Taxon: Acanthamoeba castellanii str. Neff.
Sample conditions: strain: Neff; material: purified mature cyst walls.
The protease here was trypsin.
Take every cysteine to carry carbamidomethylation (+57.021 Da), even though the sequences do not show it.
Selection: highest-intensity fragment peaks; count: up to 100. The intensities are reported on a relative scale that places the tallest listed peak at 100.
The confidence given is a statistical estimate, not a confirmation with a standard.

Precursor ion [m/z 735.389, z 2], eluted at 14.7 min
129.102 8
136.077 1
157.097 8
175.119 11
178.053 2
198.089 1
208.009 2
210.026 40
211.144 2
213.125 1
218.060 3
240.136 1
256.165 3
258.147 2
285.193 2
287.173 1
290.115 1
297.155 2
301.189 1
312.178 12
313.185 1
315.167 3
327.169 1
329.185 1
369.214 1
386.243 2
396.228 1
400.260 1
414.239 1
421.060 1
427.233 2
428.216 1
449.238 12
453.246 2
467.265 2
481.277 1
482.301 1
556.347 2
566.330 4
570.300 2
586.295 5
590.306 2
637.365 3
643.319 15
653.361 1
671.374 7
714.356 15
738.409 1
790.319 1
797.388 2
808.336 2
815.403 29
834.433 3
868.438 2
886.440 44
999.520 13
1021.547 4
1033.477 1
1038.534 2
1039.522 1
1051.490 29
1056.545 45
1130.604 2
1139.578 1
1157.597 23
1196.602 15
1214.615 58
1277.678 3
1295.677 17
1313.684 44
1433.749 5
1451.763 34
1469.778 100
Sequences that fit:
1) GVVGTGLATAGHHHR (confidence 99%)
Mods: none
Chemical formula: C62H100N24O18
Monoisotopic mass: 1468.7647 Da
Bond coverage: 13 of 14
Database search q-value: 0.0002
Protein match: CBS domain containing protein (ACA1_382260, L8GVX6)
Measured neutral mass: 1468.763 Da
Order taken from the database: G1-V2
Marked peaks: 129.10 [a2] | 157.10 [b2] | 175.12 [y1] | 240.14 [internal VGT-H2O] | 256.17 [b3] | 258.15 [internal VGT] | 285.19 [a4] | 312.18 [y2] | 313.19 [b4] | 315.17 [internal VGTG] | 329.19 [internal GTGL] | 386.24 [a5] | 396.23 [b5-H2O] | 414.24 [b5] | 449.24 [y3] | 453.25 [b6-H2O] | 566.33 [b7-H2O] | 570.30 [y11-H2O 2+] | 586.30 [y4] | 637.37 [b8-H2O] | 643.32 [y5] | 714.36 [y6] | 738.41 [b9-H2O] | 797.39 [y7-H2O] | 815.40 [y7] | 886.44 [y8] | 999.52 [y9] | 1021.55 [b12] | 1038.53 [y10-H2O] | 1039.52 [y10-NH3] | 1056.55 [y10] | 1139.58 [y11-H2O] | 1157.60 [y11] | 1196.60 [y12-H2O] | 1214.62 [y12] | 1313.68 [y13] | 1469.78 [parent]